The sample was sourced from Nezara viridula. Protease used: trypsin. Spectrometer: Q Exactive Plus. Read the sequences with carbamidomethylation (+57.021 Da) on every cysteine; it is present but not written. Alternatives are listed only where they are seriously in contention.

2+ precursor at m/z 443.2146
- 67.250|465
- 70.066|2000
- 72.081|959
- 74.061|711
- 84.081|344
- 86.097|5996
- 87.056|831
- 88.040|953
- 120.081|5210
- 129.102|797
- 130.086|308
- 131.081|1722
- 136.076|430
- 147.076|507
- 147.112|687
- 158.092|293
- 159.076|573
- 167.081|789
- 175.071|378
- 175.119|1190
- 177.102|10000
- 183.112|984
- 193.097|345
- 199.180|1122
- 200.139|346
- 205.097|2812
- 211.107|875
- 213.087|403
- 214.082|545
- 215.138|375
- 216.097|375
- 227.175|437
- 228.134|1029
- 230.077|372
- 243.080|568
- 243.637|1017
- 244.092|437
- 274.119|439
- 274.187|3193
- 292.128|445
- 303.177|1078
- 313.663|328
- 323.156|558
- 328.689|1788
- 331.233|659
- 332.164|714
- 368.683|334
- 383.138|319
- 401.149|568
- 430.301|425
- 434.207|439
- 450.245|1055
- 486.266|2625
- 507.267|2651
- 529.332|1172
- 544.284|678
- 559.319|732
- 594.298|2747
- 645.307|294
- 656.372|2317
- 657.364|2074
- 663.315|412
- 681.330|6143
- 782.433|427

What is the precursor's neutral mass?
The neutral mass is 884.415 Da, from (m/z − 1.00728) × 2.

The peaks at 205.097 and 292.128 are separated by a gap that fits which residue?
Gap 87.031: serine (S), residue mass 87.032.

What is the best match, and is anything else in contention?
GFSSGFGAR (confidence 0.99)

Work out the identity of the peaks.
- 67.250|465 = unassigned
- 70.066|2000 = unassigned
- 72.081|959 = unassigned
- 74.061|711 = unassigned
- 84.081|344 = unassigned
- 86.097|5996 = unassigned
- 87.056|831 = unassigned
- 88.040|953 = unassigned
- 120.081|5210 = imm. F
- 129.102|797 = unassigned
- 130.086|308 = unassigned
- 131.081|1722 = unassigned
- 136.076|430 = unassigned
- 147.076|507 = internal-SS-CO
- 147.112|687 = unassigned
- 158.092|293 = y1-NH3
- 159.076|573 = unassigned
- 167.081|789 = unassigned
- 175.071|378 = internal-SS
- 175.119|1190 = y1
- 177.102|10000 = a2
- 183.112|984 = unassigned
- 193.097|345 = unassigned
- 199.180|1122 = unassigned
- 200.139|346 = unassigned
- 205.097|2812 = b2
- 211.107|875 = unassigned
- 213.087|403 = unassigned
- 214.082|545 = unassigned
- 215.138|375 = unassigned
- 216.097|375 = unassigned
- 227.175|437 = unassigned
- 228.134|1029 = unassigned
- 230.077|372 = unassigned
- 243.080|568 = unassigned
- 243.637|1017 = unassigned
- 244.092|437 = unassigned
- 274.119|439 = b3-H2O
- 274.187|3193 = unassigned
- 292.128|445 = b3
- 303.177|1078 = y3
- 313.663|328 = unassigned
- 323.156|558 = unassigned
- 328.689|1788 = unassigned
- 331.233|659 = unassigned
- 332.164|714 = y7-H2O++
- 368.683|334 = unassigned
- 383.138|319 = unassigned
- 401.149|568 = unassigned
- 430.301|425 = unassigned
- 434.207|439 = precursor-H2O++
- 450.245|1055 = y4
- 486.266|2625 = unassigned
- 507.267|2651 = y5
- 529.332|1172 = unassigned
- 544.284|678 = unassigned
- 559.319|732 = unassigned
- 594.298|2747 = y6
- 645.307|294 = unassigned
- 656.372|2317 = unassigned
- 657.364|2074 = unassigned
- 663.315|412 = y7-H2O
- 681.330|6143 = y7
- 782.433|427 = unassigned

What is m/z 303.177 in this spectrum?
m/z 303.177, ion y3, the last 3 residues (GAR), charge 1+.